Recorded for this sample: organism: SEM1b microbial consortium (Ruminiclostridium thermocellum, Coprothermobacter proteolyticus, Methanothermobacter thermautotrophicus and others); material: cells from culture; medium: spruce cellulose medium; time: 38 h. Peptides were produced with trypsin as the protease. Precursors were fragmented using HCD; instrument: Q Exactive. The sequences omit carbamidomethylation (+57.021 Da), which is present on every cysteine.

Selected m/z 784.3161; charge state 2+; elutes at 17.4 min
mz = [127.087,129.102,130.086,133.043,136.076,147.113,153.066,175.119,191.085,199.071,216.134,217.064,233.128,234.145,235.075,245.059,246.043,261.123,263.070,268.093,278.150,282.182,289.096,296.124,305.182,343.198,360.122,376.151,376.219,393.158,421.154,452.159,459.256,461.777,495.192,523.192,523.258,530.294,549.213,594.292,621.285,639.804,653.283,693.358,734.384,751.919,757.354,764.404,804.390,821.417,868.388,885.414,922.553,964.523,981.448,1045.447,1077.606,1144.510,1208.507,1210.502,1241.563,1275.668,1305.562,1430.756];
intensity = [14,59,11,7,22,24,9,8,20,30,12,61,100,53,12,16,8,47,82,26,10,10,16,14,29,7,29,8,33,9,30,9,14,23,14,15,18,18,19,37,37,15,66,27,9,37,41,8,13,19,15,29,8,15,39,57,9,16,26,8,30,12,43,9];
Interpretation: M(ox)DPYCQYAM(ox)AASK 0.99
Explained intensity: 76%
Bonds covered: 11 of 12
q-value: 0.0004
Source protein: 3-oxoacyl-[acyl-carrier-protein] synthase 2 (Cthe_0932, A3DDY7)
Position in protein: 70-82
Species: Acetivibrio thermocellus
Neutral mass: 1566.618 Da
Order taken from the database: M1-D2
Assignments:
y1-18	129.10
y1-17	130.09
imm(C(cam))	133.04
imm(Y)	136.08
y1	147.11
b2-64	199.07
y2-18	216.13
internal PY-28	233.13
y2	234.15
a2	235.08
b2-18	245.06
internal PY	261.12
b2	263.07
internal CQ	289.10
b3-64	296.12
y3	305.18
b3	360.12
internal DPY	376.15
y4	376.22
internal PYC	421.15
internal YCQ	452.16
y5-64	459.26
y5	523.26
y6-64	530.29
internal PYCQ	549.21
y6	594.29
y11-64^2	621.29
y11^2	653.28
y7-64	693.36
y7	757.35
y8-64	821.42
y8-17	868.39
y8	885.41
y9-64	981.45
y9	1045.45
y10-64	1144.51
y10	1208.51
y11-64	1241.56
y11	1305.56